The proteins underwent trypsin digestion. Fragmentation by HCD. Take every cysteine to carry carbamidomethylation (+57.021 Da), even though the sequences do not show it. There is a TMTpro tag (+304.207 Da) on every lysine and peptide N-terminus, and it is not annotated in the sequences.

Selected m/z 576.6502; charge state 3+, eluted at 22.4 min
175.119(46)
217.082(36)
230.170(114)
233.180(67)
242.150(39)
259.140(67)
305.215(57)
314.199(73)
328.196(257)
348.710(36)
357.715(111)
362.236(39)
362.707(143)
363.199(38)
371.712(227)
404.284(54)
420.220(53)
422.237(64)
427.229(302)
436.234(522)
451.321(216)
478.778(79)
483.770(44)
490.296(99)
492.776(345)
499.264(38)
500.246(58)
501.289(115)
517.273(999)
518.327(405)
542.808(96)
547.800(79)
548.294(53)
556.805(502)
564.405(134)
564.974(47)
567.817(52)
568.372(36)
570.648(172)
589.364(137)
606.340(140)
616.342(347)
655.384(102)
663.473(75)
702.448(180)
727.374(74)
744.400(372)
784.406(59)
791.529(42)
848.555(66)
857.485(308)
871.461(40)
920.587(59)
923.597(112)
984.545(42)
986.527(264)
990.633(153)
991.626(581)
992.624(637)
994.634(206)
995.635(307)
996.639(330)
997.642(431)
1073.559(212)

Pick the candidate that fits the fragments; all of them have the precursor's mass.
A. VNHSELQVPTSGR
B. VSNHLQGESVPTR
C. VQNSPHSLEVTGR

Option A: VNHSELQVPTSGR. Matches (b and y ions) = 20 for A, 4 for B and 2 for C.

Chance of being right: 99%
Explained peaks:
mz,ion
175.119,y1
217.082,int SE
242.150,int LQ
259.140,y5^2
305.215,cleaved tag
328.196,b3^2
362.707,b4-18^2
363.199,b4-17^2
371.712,b4^2
404.284,b1
420.220,y4
427.229,b5-18^2
436.234,b5^2
483.770,b6-18^2
492.776,b6^2
499.264,y5-18
500.246,y5-17
517.273,y5
518.327,b2
547.800,b7-18^2
548.294,b7-17^2
556.805,b7^2
570.648,precursor-18^3
606.340,b8^2
616.342,y6
655.384,b3
727.374,y7-17
744.400,y7
857.485,y8
871.461,b5
984.545,b6
986.527,y9
1073.559,y10